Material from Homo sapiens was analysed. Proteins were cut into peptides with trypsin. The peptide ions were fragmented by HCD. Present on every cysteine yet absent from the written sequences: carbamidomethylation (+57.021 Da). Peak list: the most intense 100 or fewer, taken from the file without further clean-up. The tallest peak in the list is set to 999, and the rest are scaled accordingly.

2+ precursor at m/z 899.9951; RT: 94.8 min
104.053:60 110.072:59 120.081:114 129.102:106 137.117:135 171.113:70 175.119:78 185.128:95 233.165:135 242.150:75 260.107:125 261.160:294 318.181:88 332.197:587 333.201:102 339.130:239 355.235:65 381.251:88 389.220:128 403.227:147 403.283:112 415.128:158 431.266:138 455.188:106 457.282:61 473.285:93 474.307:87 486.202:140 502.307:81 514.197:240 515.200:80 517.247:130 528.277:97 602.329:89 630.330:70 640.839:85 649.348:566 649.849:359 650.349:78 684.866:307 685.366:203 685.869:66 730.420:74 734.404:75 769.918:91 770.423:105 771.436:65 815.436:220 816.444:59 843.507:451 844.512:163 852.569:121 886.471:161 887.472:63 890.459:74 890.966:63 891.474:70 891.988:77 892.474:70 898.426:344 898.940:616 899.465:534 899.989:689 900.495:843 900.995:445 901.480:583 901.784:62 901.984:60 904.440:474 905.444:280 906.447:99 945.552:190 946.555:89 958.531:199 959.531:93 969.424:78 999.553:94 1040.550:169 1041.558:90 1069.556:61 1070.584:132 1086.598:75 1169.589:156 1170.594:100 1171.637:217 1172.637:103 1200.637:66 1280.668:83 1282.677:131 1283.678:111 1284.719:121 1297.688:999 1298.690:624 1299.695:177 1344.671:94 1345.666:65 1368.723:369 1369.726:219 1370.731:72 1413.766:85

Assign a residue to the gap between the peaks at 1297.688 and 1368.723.
gap=71.035; residue=alanine (A); residue mass=71.037

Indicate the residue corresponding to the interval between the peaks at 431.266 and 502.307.
The observed gap, 71.041, agrees with the residue mass of alanine (A), 71.037.

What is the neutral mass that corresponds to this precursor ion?
1797.976 Da, i.e. (m/z − 1.00728) × 2.

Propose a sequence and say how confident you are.
LFAVAPNQN(deam)LKEQGLR
Estimated confidence: 99%

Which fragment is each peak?
175.119 [y_1], 473.285 [y_4], 602.329 [y_5], 730.420 [y_6], 843.507 [y_7], 958.531 [y_8], 1086.598 [y_9], 1200.637 [y_10], 1297.688 [y_11], 649.348 [y_11^2], 1368.723 [y_12], 684.866 [y_12^2], 734.404 [y_13^2], 769.918 [y_14^2], 261.160 [b_2], 332.197 [b_3], 431.266 [b_4], 502.307 [b_5], 1280.668 [y_11-NH3], 640.839 [y_11-NH3^2], 233.165 [a_2], 474.307 [a_5], 899.989 [parent^2], 171.113 [internal AV], 242.150 [internal AVA], 318.181 [internal FAV], 389.220 [internal FAVA], 455.188 [internal PNQN(deam)], 120.081 [Imm-F], 333.201 [b_3+i], 649.849 [y_11^2+i], 650.349 [y_11^2+2i], 685.366 [y_12^2+i], 685.869 [y_12^2+2i], 770.423 [y_14^2+i], 844.512 [y_7+i], 900.495 [parent^2+i], 900.995 [parent^2+2i], 959.531 [y_8+i], 1298.690 [y_11+i], 1299.695 [y_11+2i], 1369.726 [y_12+i], 1370.731 [y_12+2i]

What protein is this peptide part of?
Collagen alpha-2(VI) chain (COL6A2, P12110), residues 187 to 202.

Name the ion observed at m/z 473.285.
m/z 473.285, ion y_4, the last 4 residues (QGLR), charge 1+.